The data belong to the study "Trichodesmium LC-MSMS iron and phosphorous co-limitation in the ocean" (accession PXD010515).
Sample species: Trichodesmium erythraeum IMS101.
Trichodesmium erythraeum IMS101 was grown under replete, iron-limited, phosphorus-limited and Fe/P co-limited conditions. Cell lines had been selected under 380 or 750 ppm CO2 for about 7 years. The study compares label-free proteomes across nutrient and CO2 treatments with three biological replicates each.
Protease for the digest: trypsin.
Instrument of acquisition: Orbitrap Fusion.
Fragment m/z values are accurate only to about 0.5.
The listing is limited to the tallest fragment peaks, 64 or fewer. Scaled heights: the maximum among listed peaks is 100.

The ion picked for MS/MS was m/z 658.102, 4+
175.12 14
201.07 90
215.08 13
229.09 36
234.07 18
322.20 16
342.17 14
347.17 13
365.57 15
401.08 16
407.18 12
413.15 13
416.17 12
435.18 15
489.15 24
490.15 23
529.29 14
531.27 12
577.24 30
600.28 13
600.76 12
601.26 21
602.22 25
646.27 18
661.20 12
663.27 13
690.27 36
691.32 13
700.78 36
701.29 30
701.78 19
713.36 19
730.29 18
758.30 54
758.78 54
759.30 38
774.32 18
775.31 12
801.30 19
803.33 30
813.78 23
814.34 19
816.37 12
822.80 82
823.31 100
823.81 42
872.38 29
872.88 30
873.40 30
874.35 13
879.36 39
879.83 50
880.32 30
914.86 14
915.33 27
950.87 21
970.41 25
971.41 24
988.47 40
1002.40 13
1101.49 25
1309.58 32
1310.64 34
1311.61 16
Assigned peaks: 175.12 = y1 +R | 416.17 = y3 +LQ | 529.29 = y4 +I | 600.28 = y5 +A | 713.36 = y6 +L | 700.78 = y12²⁺ | 758.30 = y13²⁺ +D | 823.31 = y14²⁺ +E | 879.83 = y15²⁺ +I | 915.33 = y16²⁺ +A | 489.15 = b4 | 602.22 = b5 +L | 730.29 = b6 +Q | 801.30 = b7 +A | 872.38 = b8 +A | 229.09 = b2-H2O
Match: VM(+15.99)ELLQAAIEDTVSREDLAILQR - 0.98
Chemical formula: C112H193N31O39S
Intensity explained: 29%
Cleavages seen: 13 of 22
Organism: Trichodesmium erythraeum
Precursor neutral mass: 2628.379 Da